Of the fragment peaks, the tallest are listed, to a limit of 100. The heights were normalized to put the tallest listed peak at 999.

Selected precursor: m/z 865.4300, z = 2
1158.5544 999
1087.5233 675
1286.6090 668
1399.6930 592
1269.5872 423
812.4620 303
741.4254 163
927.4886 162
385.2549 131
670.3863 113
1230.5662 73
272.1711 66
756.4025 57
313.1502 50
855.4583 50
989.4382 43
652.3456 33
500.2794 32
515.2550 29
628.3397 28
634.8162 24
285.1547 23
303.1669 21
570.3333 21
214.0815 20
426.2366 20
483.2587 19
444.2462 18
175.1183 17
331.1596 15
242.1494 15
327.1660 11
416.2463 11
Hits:
  GSSVLQAC[Carbamidomethyl]DAAGIDIPR (prob. 99%)
Modified residues: carbamidomethylation on C8
Elemental formula: C71H120N22O26S
Theoretical neutral mass: 1728.8465 Da
Share of listed intensity explained: 94%
Cleavages seen: 12 of 16
Order not shown by the fragments: G1-V4, G12-I13
Ions assigned:
| m/z | ion |
|---|---|
| 175.1183 | y1 |
| 214.0815 | b3-H2O |
| 242.1494 | internal LQ |
| 272.1711 | y2 |
| 303.1669 | a4 |
| 313.1502 | b4-H2O |
| 331.1596 | b4 |
| 385.2549 | y3 |
| 416.2463 | a5 |
| 426.2366 | b5-H2O |
| 444.2462 | b5 |
| 483.2587 | y4-NH3 |
| 500.2794 | y4 |
| 670.3863 | y6 |
| 741.4254 | y7 |
| 812.4620 | y8 |
| 927.4886 | y9 |
| 989.4382 | b10 |
| 1087.5233 | y10 |
| 1158.5544 | y11 |
| 1230.5662 | b13 |
| 1269.5872 | y12-NH3 |
| 1286.6090 | y12 |
| 1399.6930 | y13 |

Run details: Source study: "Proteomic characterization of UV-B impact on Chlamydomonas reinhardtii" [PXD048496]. The sample comes from Chlamydomonas reinhardtii. Proteins were digested with trypsin. The experiment used Q Exactive HF as its mass spectrometer.